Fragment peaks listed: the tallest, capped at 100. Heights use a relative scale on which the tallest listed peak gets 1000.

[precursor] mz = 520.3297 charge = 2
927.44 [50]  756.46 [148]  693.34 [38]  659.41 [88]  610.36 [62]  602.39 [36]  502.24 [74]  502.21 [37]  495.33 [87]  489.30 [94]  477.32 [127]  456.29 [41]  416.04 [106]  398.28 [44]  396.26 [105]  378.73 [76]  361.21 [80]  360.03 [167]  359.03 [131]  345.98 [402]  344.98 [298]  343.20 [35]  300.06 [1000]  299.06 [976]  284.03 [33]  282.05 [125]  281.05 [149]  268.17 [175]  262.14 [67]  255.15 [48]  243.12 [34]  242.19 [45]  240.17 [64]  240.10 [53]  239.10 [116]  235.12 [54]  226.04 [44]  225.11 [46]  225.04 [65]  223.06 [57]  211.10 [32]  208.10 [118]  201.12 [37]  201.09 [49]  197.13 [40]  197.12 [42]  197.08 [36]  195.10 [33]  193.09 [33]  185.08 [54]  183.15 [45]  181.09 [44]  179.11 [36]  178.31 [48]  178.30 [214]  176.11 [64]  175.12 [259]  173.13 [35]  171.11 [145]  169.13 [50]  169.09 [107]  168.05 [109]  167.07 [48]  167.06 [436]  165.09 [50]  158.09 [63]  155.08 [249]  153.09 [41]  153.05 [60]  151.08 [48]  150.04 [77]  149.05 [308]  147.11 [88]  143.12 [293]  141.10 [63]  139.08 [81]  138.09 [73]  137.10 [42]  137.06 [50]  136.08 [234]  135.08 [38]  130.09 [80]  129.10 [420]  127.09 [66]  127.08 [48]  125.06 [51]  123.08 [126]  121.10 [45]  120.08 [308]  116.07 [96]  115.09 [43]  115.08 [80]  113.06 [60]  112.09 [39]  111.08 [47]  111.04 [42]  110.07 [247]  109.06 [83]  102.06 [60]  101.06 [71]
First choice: GIIPGIKVDK [90%]
Theoretical neutral mass: 1038.6437 Da
Mass error: +1.1 ppm
Intensity explained: 14%
Measured neutral mass: 1038.645 Da
Peak assignments: 129.10 -> y1-H2O, 130.09 -> y1-NH3, 143.12 -> a2, 147.11 -> y1, 171.11 -> b2, 262.14 -> y2, 343.20 -> y3-H2O, 361.21 -> y3, 378.73 -> y7^2+, 489.30 -> y4, 602.39 -> y5, 659.41 -> y6, 756.46 -> y7

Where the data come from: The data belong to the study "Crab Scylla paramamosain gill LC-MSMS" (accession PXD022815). The sample derives from Scylla paramamosain. Proteolytic enzyme: trypsin. Fragmentation by HCD; spectra measured on Orbitrap Fusion Lumos.